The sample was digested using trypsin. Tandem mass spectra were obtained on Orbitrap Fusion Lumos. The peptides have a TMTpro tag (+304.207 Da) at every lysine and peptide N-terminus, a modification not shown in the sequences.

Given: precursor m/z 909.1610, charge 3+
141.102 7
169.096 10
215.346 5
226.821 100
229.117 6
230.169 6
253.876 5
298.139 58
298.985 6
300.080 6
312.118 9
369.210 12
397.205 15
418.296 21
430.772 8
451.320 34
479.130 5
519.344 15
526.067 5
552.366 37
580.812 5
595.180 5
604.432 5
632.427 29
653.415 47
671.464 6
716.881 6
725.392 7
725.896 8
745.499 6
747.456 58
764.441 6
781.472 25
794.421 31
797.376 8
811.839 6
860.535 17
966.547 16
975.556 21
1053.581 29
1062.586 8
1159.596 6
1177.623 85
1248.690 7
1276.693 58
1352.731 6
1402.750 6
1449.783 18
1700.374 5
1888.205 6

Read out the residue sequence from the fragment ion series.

The precursor ion (m/z 909.1610, charge 3+) has a neutral mass of 2724.461 Da.

y series (read from the C-terminus; start 19.018, water plus a proton):
y1 451.320: +432.302 = K(+304.21)
y2 552.366: +101.046 = T
y3 653.415: +101.049 = T
y4 781.472: +128.057 = Q
y6 966.547: +185.075 = a gap that may be A + N, or G + Q (this step gives no order)
y7 1053.581: +87.034 = S
y? 1352.731: +299.150 = a gap that may be L/I + W (this step gives no order)
y? 1449.783: +97.052 = P
From the final y ion to the full peptide (MH+): 1275.69 = a gap (residues unknown)

The b series is read from the N-terminus and starts from a proton (1.007):
b1 418.296: +417.289 = L/I with the terminal +304.21
b2 519.344: +101.048 = T
b3 632.427: +113.083 = L/I
b4 747.456: +115.029 = D
b5 860.535: +113.079 = L/I
b6 975.556: +115.021 = D
b7 1062.586: +87.030 = S
b8 1177.623: +115.037 = D
b9 1276.693: +99.070 = V

What the steps support is LTLDLDSDVP(299.150 Da)S(185.075 Da)QTTK; they leave the rest open. Leu and Ile weigh the same, so both are written L.

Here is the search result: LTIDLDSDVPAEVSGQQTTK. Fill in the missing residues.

AEV weighs 299.148, for the gap of 299.150.
GQ weighs 185.080, for the gap of 185.075.
Its calculated mass is 2724.468 Da, and the precursor gives 2724.461.

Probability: 0.99
Assigned peaks: 141.102 internal PA-CO; 169.096 internal PA; 229.117 internal ID; 298.139 internal PAE; 397.205 internal VPAE; 418.296 b1; 451.320 y1; 519.344 b2; 552.366 y2; 604.432 a3; 632.427 b3; 653.415 y3; 716.881 y11-NH3^2+; 725.392 y11^2+; 725.896 y11^2+ iso1; 747.456 b4; 764.441 y4-NH3; 781.472 y4; 860.535 b5; 966.547 y6; 975.556 b6; 1053.581 y7; 1062.586 b7; 1177.623 b8; 1248.690 a9; 1276.693 b9; 1352.731 y10; 1449.783 y11